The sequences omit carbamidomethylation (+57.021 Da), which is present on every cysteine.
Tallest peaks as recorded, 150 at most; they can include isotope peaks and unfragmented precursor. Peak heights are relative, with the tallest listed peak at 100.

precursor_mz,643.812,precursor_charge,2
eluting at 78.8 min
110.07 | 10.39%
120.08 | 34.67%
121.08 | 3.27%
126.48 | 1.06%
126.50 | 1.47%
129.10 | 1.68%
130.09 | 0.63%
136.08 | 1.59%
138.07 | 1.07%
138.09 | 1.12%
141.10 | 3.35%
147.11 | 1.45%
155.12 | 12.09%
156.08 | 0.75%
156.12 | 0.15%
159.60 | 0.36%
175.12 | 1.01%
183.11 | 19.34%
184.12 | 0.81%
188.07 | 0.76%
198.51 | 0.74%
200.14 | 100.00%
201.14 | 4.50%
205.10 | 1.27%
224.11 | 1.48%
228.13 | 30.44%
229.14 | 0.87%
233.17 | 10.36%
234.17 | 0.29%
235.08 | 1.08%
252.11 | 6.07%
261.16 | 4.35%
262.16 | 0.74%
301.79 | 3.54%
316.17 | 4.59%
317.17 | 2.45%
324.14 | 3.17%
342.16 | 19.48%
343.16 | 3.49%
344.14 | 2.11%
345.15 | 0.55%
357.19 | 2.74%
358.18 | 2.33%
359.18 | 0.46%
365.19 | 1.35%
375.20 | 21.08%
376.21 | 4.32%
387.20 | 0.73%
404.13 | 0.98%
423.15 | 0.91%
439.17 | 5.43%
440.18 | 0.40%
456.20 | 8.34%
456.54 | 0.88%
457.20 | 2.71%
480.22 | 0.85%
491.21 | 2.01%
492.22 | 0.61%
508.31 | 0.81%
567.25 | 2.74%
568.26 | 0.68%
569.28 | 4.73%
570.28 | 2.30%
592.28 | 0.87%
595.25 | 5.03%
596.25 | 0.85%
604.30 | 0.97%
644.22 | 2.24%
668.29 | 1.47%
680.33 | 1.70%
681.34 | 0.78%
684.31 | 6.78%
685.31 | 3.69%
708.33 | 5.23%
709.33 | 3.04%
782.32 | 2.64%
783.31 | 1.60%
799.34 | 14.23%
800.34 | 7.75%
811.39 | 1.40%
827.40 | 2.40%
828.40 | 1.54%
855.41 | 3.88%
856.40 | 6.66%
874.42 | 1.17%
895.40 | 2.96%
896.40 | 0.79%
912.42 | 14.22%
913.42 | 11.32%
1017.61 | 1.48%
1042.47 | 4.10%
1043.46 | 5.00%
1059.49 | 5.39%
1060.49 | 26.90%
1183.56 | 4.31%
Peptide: NLFLDDINHW
How sure: high, 99%
Mods: none
Calculated mass: 1285.6091 Da
Matched intensity: 69%
Backbone bonds with an ion: 8 of 9
Organism: Sordaria macrospora
Precursor neutral mass: 1285.609 Da
Specificity: one end was not made by the enzyme
Fragment matches: imm H = 110.07 | imm F = 120.08 | imm F M+1 = 121.08 | a2 = 200.14 | a2 M+1 = 201.14 | y1 = 205.10 | int NH-CO = 224.11 | b2 = 228.13 | b2 M+1 = 229.14 | int LF-CO = 233.17 | int LF-CO M+1 = 234.17 | int NH = 252.11 | int LF = 261.16 | int LF M+1 = 262.16 | y2-H2O = 324.14 | y2 = 342.16 | int DIN = 343.16 | int LDD = 344.14 | int LDD M+1 = 345.15 | b3-H2O = 357.19 | int INH = 365.19 | b3 = 375.20 | b3 M+1 = 376.21 | y3-NH3 = 439.17 | y3-NH3 M+1 = 440.18 | y3 = 456.20 | y3 M+1 = 457.20 | int DINH = 480.22 | int FLDD = 491.21 | y4 = 569.28 | y4 M+1 = 570.28 | y5 = 684.31 | y5 M+1 = 685.31 | y6-NH3 = 782.32 | y6 = 799.34 | y6 M+1 = 800.34 | y7 = 912.42 | y7 M+1 = 913.42 | y8 = 1059.49

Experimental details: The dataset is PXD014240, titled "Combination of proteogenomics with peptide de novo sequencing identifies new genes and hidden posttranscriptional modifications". Biological source: Sordaria macrospora. Experimental condition: strain: R19027 (wild type); genotype: wild type; genome: PRJNA391581; material: mycelium; time: 7 days; medium: BMM liquid medium; method: trypsin digestion, pH 8. Proteins were cut into peptides with trypsin.